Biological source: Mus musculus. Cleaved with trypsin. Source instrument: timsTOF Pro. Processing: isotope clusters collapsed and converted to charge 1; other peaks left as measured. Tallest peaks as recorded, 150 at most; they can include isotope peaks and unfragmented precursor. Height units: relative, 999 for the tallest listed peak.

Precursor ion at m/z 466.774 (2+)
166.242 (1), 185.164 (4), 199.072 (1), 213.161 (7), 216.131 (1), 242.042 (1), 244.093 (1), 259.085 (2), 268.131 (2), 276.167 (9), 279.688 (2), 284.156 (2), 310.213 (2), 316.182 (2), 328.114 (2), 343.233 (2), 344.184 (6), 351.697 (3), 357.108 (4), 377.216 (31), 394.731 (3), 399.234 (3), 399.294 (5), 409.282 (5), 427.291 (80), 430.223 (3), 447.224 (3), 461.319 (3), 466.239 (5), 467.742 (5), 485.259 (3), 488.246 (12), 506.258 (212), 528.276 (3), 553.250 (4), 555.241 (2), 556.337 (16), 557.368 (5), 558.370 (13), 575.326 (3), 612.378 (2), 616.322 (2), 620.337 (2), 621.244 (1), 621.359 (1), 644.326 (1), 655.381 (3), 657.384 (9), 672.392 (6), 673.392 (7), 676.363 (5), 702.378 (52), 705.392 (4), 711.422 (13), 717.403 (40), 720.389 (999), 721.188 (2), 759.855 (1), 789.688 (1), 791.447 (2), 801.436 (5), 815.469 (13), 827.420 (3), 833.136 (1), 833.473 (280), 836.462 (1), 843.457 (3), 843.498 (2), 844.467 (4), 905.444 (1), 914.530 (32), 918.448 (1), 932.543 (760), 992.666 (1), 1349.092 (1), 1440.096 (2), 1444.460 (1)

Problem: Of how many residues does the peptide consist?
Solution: 7 residues.

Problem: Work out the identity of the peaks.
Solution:
y2 +TR	276.167
y3 +T	377.216
y4 +E	506.258
y5 +K[+86.0368]	720.389
y6 +I	833.473
b2 +VI	213.161
b3 +K[+86.0368]	427.291
b4 +E	556.337
b5 +T	657.384
y4-H2O	488.246
y5-H2O	702.378
y5-H2O++	351.697
y6-H2O	815.469
b3-H2O	409.282
a2	185.164
a3	399.294
precursor	932.543
int K[+86.0368]E	344.184

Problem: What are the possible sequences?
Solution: VIK[+86.0368]ETTR
Chance of being right: 90%

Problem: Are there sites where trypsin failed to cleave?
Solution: Zero missed sites.